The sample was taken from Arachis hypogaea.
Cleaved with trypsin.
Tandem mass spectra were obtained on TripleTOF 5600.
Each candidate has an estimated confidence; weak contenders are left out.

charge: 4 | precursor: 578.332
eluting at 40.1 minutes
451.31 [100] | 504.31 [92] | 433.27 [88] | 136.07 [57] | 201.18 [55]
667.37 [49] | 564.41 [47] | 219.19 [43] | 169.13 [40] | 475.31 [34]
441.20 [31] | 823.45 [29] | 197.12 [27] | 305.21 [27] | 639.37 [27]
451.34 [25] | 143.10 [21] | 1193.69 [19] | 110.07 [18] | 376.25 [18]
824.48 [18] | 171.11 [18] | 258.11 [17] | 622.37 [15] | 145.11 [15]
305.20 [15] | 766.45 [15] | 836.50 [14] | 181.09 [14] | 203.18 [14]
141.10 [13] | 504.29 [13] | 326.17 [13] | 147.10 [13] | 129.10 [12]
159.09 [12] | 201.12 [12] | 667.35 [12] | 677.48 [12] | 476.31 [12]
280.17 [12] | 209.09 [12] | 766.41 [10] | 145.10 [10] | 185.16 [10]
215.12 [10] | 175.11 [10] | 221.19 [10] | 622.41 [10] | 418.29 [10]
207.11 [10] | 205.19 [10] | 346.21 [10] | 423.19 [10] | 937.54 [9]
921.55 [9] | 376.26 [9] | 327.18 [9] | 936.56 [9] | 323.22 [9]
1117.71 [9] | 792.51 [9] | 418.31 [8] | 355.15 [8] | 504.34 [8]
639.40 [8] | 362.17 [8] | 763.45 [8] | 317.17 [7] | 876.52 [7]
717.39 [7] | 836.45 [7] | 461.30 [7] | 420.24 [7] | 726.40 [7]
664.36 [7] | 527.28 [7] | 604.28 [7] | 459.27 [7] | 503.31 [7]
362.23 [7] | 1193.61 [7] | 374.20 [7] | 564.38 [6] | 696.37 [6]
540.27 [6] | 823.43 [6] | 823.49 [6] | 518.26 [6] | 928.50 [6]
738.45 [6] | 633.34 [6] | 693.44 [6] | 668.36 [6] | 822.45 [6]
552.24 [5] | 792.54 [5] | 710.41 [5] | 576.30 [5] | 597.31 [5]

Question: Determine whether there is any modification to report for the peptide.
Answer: Yes, an iTRAQ 8-plex tag on the N-terminus and an iTRAQ 8-plex tag on K15.

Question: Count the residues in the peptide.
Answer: Length: 15 residues.

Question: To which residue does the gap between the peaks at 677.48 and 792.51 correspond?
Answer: The gap is 115.03, which matches aspartate (D), residue mass 115.03.

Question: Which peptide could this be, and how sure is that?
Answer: [iTRAQ8plex]-QAYVGLQEPVEDLLK[iTRAQ8plex]
Reliability: firm, 99%
Close rivals: none

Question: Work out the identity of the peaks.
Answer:
* 433.27 = b1
* 441.20 = internal PVED
* 451.31 = y1
* 476.31 = a2
* 504.31 = b2
* 564.41 = y2
* 639.37 = a3
* 667.37 = b3
* 677.48 = y3
* 766.45 = b4
* 792.51 = y4
* 823.45 = b5
* 921.55 = y5
* 936.56 = b6

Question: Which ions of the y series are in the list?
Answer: y1, y2, y3, y4 and y5.

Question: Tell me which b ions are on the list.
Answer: b1, b2, b3, b4, b5 and b6.